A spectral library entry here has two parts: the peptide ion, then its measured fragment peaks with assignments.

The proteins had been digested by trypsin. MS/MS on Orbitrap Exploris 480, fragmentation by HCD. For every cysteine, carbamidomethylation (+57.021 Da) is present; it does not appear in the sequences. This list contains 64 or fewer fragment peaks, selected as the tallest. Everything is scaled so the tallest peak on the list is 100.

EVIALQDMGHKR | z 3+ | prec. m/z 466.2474
	101.071 : 5.2 <imm(Q)>
	102.055 : 4.6 <a1>
	104.053 : 13.8 <imm(M)>
	110.071 : 3.9 <imm(H)>
	120.080 : 5.2
	129.102 : 29.5
	136.075 : 5.6
	143.118 : 76.0
	147.113 : 9.7
	157.097 : 4.8
	157.133 : 11.1
	171.113 : 53.7
	173.092 : 4.6
	175.119 : 9.6 <y1>
	183.113 : 11.2
	185.128 : 7.3
	201.087 : 4.0
	201.123 : 18.3 <a2>
	217.137 : 40.3
	219.113 : 3.1
	228.134 : 16.7
	229.116 : 6.2 <b2>
	242.151 : 4.2
	244.094 : 3.0
	245.131 : 7.2
	253.633 : 3.6
	260.196 : 7.8
	313.224 : 5.4
	324.192 : 3.9 <b3-H2O>
	375.228 : 3.0
	416.231 : 3.9
	427.206 : 6.4 <y7-H2O²⁺>
	427.703 : 11.3 <y7-NH3²⁺>
	429.173 : 4.5
	436.213 : 10.2 <y7²⁺>
	444.901 : 6.6
	461.273 : 12.4
	476.725 : 12.1
	484.740 : 3.4
	492.755 : 21.3 <y8²⁺>
	497.295 : 4.1 <y4>
	506.258 : 3.7
	528.275 : 28.9 <y9²⁺>
	572.300 : 3.1
	574.316 : 5.3
	584.816 : 12.7 <y10²⁺>
	590.313 : 25.3
	614.314 : 3.9
	621.283 : 2.9
	628.336 : 7.3 <y5>
	655.420 : 4.7
	671.333 : 4.4
	685.356 : 3.0
	688.360 : 38.8
	691.356 : 3.5
	692.321 : 8.0
	703.389 : 11.2
	743.362 : 13.2 <y6>
	744.375 : 4.5
	760.419 : 100.0
	801.447 : 8.8
	831.458 : 55.8
	835.328 : 4.1
	871.423 : 7.6 <y7>
Conf.: 90%

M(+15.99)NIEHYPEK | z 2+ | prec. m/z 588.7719
	101.071 : 10.2
	102.055 : 12.0 <imm(E)>
	110.071 : 52.3 <imm(H)>
	120.081 : 9.8
	129.102 : 100.0 <y1-H2O>
	130.086 : 22.5 <y1-NH3>
	136.076 : 19.2 <imm(Y)>
	141.103 : 11.7
	147.113 : 38.9 <y1>
	155.082 : 6.9
	169.098 : 6.7
	186.088 : 6.7
	198.088 : 11.7 <b2-CH4SO>
	209.141 : 7.8
	217.064 : 11.7
	218.150 : 9.5
	227.102 : 7.8
	237.133 : 5.8
	258.146 : 8.2 <y2-H2O>
	262.086 : 16.2 <b2>
	276.159 : 10.0 <y2>
	301.187 : 7.0
	306.155 : 9.5
	373.210 : 43.1 <y3>
	375.170 : 10.1 <b3>
	430.173 : 7.2 <int. EHY>
	511.890 : 12.3
	520.238 : 8.0
	527.221 : 7.3
	533.221 : 20.9
	534.756 : 6.0
	536.276 : 17.1 <y4>
	539.749 : 5.5
	543.253 : 8.0
	548.261 : 13.2
	556.284 : 14.0
	556.607 : 5.6
	556.770 : 37.2 <p-CH4SO²⁺>
	560.250 : 8.5
	561.238 : 5.9
	567.266 : 9.5
	567.927 : 14.8
	568.260 : 7.6
	579.289 : 7.4
	580.268 : 6.2 <p-NH3²⁺>
	582.623 : 5.7
	583.252 : 5.9
	641.273 : 11.9 <b5>
	673.331 : 14.2 <y5>
	681.277 : 9.7
	698.807 : 6.8
	712.331 : 6.2
	730.811 : 10.4
	740.343 : 6.5 <b6-CH4SO>
	776.346 : 5.9 <a6>
	793.354 : 14.4
	802.375 : 19.1 <y6>
	804.343 : 12.6 <b6>
	851.365 : 6.3
	915.469 : 16.0 <y7>
	916.451 : 6.4
	1029.492 : 9.6 <y8>
	1030.454 : 11.0
	1040.481 : 13.5
Conf.: 99%

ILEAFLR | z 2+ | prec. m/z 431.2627
	101.071 : 4.1
	104.053 : 3.5
	110.071 : 5.5
	120.081 : 33.1 <imm(F)>
	129.102 : 16.5
	130.086 : 4.7
	136.076 : 9.9
	143.118 : 3.0
	145.097 : 2.9
	147.113 : 10.5
	157.133 : 17.5
	159.078 : 4.2
	159.112 : 7.1
	169.133 : 6.7
	173.128 : 16.2
	175.119 : 16.2 <y1>
	185.128 : 4.4
	185.164 : 4.0
	187.108 : 7.1
	187.144 : 8.0
	196.144 : 7.2
	197.128 : 6.6
	199.180 : 55.7 <a2>
	200.139 : 11.1
	201.123 : 5.7
	208.953 : 16.3
	210.950 : 8.0
	214.154 : 3.8
	215.138 : 5.5 <int. LE-CO>
	219.149 : 3.5
	224.140 : 2.9
	227.175 : 18.3 <b2>
	228.134 : 4.4
	243.133 : 4.7 <int. LE>
	244.165 : 3.0
	260.196 : 3.2
	261.157 : 3.1
	271.176 : 3.9 <y2-NH3>
	278.153 : 4.1
	288.202 : 3.3 <y2>
	302.114 : 3.1
	320.920 : 4.5
	361.026 : 6.3
	361.197 : 5.3
	419.241 : 4.3
	421.747 : 5.4
	435.271 : 6.0 <y3>
	488.261 : 2.9
	506.311 : 25.0 <y4>
	522.302 : 7.8
	561.362 : 8.4
	586.394 : 3.3
	614.347 : 3.2
	617.336 : 5.9 <y5-H2O>
	618.328 : 3.2 <y5-NH3>
	619.355 : 9.6
	635.351 : 100.0 <y5>
	645.375 : 3.2
	646.378 : 4.8
	665.351 : 4.1
	674.447 : 9.3
	678.329 : 13.3
	748.435 : 43.9 <y6>
	761.476 : 17.2
Conf.: 99%

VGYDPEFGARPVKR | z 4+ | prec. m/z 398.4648
	102.055 : 37.1 <imm(E)>
	112.087 : 3.4 <imm(R-NH3)>
	115.087 : 3.1
	116.071 : 4.2
	120.081 : 79.2 <imm(F)>
	129.102 : 18.2 <a2>
	130.087 : 3.6
	136.076 : 26.8 <imm(Y)>
	143.118 : 11.7
	147.113 : 8.9
	157.096 : 8.1 <b2>
	169.098 : 3.2
	171.113 : 4.1
	173.129 : 3.4
	175.119 : 26.1 <y1>
	185.092 : 3.4
	193.097 : 23.2 <int. GY-CO>
	197.129 : 2.9 <int. PV>
	199.108 : 3.8 <int. PE-CO>
	205.097 : 3.2 <int. FG>
	221.092 : 7.3 <int. GY>
	227.102 : 7.0 <int. PE>
	248.161 : 3.3
	249.091 : 3.2
	279.096 : 6.2 <int. YD>
	286.151 : 12.4
	310.860 : 5.4 <y8³⁺>
	313.177 : 7.1
	320.162 : 3.1 <b3>
	336.119 : 7.3 <int. GYD>
	357.197 : 3.3
	363.741 : 3.7 <y6²⁺>
	366.204 : 16.7
	371.240 : 45.2
	380.219 : 3.8
	383.216 : 4.5
	383.737 : 6.9 <y7-NH3²⁺>
	386.225 : 10.7 <y10³⁺>
	389.179 : 4.8
	389.700 : 2.9
	392.251 : 67.7 <y7²⁺>
	435.189 : 22.1 <b4>
	457.275 : 9.4 <y8-NH3²⁺>
	465.786 : 100.0 <y8²⁺>
	499.337 : 8.5 <y4>
	512.256 : 9.3
	513.277 : 3.0
	521.302 : 24.8 <y9-H2O²⁺>
	530.309 : 11.8 <y9²⁺>
	532.238 : 12.4 <b5>
	547.308 : 11.3
	560.823 : 3.9
	561.321 : 5.2
	570.328 : 3.1 <y10-NH3²⁺>
	578.833 : 39.5 <y10²⁺>
	592.279 : 3.9
	609.382 : 3.3
	625.340 : 10.9
	636.344 : 13.0 <y11²⁺>
	648.373 : 3.1
	649.292 : 11.2
	661.281 : 8.6 <b6>
	694.349 : 3.5
	756.450 : 7.2
Conf.: 99%

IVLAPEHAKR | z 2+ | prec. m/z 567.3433
	104.053 : 19.8
	110.071 : 13.0 <imm(H)>
	129.066 : 8.7
	129.102 : 41.6
	130.086 : 12.1
	136.076 : 11.3
	147.113 : 24.5
	157.097 : 9.5
	160.079 : 18.6
	173.128 : 37.0
	175.119 : 12.5 <y1>
	185.165 : 56.1 <a2>
	201.123 : 19.7
	205.100 : 17.4
	213.160 : 61.6 <b2>
	221.095 : 15.6
	233.095 : 11.1
	246.181 : 11.7
	249.090 : 22.1
	271.662 : 15.6
	284.196 : 6.4 <int. VLA>
	307.144 : 27.0
	326.244 : 30.5 <b3>
	369.206 : 40.7 <y6²⁺>
	397.280 : 7.2 <b4>
	404.725 : 23.8 <y7²⁺>
	422.168 : 7.6
	429.725 : 10.5
	461.267 : 32.4 <y8²⁺>
	466.747 : 12.0
	472.276 : 9.9
	495.895 : 6.2
	503.281 : 15.5
	510.803 : 13.1 <y9²⁺>
	511.309 : 14.3 <y4>
	526.199 : 7.8
	534.806 : 10.9
	535.796 : 6.7
	558.205 : 7.5
	561.939 : 6.0
	569.206 : 6.7
	581.759 : 6.0
	639.306 : 7.5
	642.811 : 7.4
	674.805 : 6.3
	693.271 : 10.2
	737.406 : 100.0 <y6>
	757.266 : 21.9
	773.258 : 10.1
	778.373 : 9.5
	808.442 : 39.1 <y7>
	821.328 : 14.0
	828.301 : 8.5
	837.321 : 15.8
	861.451 : 7.2
	868.496 : 7.1
	885.326 : 27.9
	901.319 : 18.7
	921.526 : 75.5 <y8>
	932.508 : 11.7
	938.369 : 6.5
	986.352 : 7.0
	996.358 : 6.3
	1002.369 : 6.6
Conf.: 99%